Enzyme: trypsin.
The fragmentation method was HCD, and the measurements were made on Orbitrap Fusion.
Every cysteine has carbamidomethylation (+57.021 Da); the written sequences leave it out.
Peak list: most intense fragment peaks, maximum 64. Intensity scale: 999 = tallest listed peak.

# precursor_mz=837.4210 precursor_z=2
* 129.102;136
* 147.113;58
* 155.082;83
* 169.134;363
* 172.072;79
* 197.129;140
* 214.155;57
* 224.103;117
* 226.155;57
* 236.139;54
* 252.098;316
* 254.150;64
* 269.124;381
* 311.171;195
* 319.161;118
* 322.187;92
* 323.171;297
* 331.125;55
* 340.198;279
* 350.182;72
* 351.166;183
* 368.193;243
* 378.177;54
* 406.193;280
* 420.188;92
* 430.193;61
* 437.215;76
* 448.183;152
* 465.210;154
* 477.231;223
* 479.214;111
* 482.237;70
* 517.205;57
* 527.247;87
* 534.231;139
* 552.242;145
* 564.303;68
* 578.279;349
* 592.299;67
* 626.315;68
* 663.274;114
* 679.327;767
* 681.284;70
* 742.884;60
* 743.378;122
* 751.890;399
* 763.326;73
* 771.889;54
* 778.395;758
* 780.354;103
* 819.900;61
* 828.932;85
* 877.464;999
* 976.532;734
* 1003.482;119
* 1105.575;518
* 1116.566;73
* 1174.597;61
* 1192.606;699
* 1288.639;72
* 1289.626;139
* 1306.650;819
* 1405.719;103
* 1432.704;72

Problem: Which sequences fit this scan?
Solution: NGPVNSEVVVTTASGDK
Est. probability: 99%
Close rivals: none in contention

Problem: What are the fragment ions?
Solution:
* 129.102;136 [y1-H2O]
* 147.113;58 [y1]
* 155.082;83 [internal GP]
* 169.134;363 [internal PV-CO]
* 172.072;79 [b2]
* 197.129;140 [internal PV]
* 214.155;57 [unassigned]
* 224.103;117 [unassigned]
* 226.155;57 [unassigned]
* 236.139;54 [unassigned]
* 252.098;316 [b3-NH3]
* 254.150;64 [internal GPV]
* 269.124;381 [b3]
* 311.171;195 [internal PVN]
* 319.161;118 [y3]
* 322.187;92 [unassigned]
* 323.171;297 [unassigned]
* 331.125;55 [internal NSE]
* 340.198;279 [a4]
* 350.182;72 [b4-H2O]
* 351.166;183 [b4-NH3]
* 368.193;243 [b4]
* 378.177;54 [unassigned]
* 406.193;280 [y4]
* 420.188;92 [unassigned]
* 430.193;61 [internal VNSE]
* 437.215;76 [unassigned]
* 448.183;152 [unassigned]
* 465.210;154 [b5-NH3]
* 477.231;223 [y5]
* 479.214;111 [unassigned]
* 482.237;70 [b5]
* 517.205;57 [unassigned]
* 527.247;87 [internal PVNSE]
* 534.231;139 [unassigned]
* 552.242;145 [b6-NH3]
* 564.303;68 [unassigned]
* 578.279;349 [y6]
* 592.299;67 [unassigned]
* 626.315;68 [internal PVNSEV]
* 663.274;114 [unassigned]
* 679.327;767 [y7]
* 681.284;70 [b7-NH3]
* 742.884;60 [y15-H2O 2+]
* 743.378;122 [y15-NH3 2+]
* 751.890;399 [y15 2+]
* 763.326;73 [unassigned]
* 771.889;54 [y16-NH3 2+]
* 778.395;758 [y8]
* 780.354;103 [b8-NH3]
* 819.900;61 [unassigned]
* 828.932;85 [unassigned]
* 877.464;999 [y9]
* 976.532;734 [y10]
* 1003.482;119 [unassigned]
* 1105.575;518 [y11]
* 1116.566;73 [unassigned]
* 1174.597;61 [y12-H2O]
* 1192.606;699 [y12]
* 1288.639;72 [y13-H2O]
* 1289.626;139 [y13-NH3]
* 1306.650;819 [y13]
* 1405.719;103 [y14]
* 1432.704;72 [unassigned]

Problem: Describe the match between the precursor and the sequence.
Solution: That is an error of +0.4 ppm, since the calculated m/z is 837.4207.

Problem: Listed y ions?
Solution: y1, y3, y4, y5, y6, y7, y8, y9, y10, y11, y12, y13, y14 and y15.

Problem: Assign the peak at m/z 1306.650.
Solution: The m/z 1306.650 peak is y13, meaning the last 13 residues (NSEVVVTTASGDK), charge 1+.

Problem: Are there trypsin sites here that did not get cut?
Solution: There are none.